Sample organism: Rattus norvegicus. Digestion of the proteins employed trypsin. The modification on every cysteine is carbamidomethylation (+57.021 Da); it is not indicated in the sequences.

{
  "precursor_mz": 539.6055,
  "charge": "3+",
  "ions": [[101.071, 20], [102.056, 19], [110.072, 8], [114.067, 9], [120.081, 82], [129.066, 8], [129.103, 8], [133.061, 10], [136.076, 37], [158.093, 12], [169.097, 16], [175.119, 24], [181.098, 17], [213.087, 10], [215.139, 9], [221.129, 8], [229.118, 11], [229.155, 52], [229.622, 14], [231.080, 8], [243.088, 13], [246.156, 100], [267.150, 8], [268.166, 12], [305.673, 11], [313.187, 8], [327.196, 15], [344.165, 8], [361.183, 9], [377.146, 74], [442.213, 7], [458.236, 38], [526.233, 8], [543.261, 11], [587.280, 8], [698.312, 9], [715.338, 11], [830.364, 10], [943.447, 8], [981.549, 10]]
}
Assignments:
y1+ +R	175.12
y2+ +A	246.16
y3+ +D	361.18
y3++	181.10
y4+ +P	458.24
y4++	229.62
y5+ +E	587.28
y6+ +Q	715.34
y7+ +D	830.36
y8+ +L	943.45
b3+ +QAI	313.19
y1-NH3+	158.09
y6-NH3+	698.31
b4-H2O+	442.21
b5-H2O+	543.26
a1+	101.07
internal-PD	213.09
internal-TI	215.14
internal-LD	229.12
E immonium	102.06
Call: QAIM(+15.99)TILDQEPDAR (almost certain)
Molecular formula: C67H113N19O25S
Intensity explained: 47%
Bonds covered: 9 of 13
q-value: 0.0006
From protein: Meprin A subunit alpha (Mep1a, Q64230)
Species: Rattus norvegicus
Stretches of unproven order: Q1-I3, M4-I6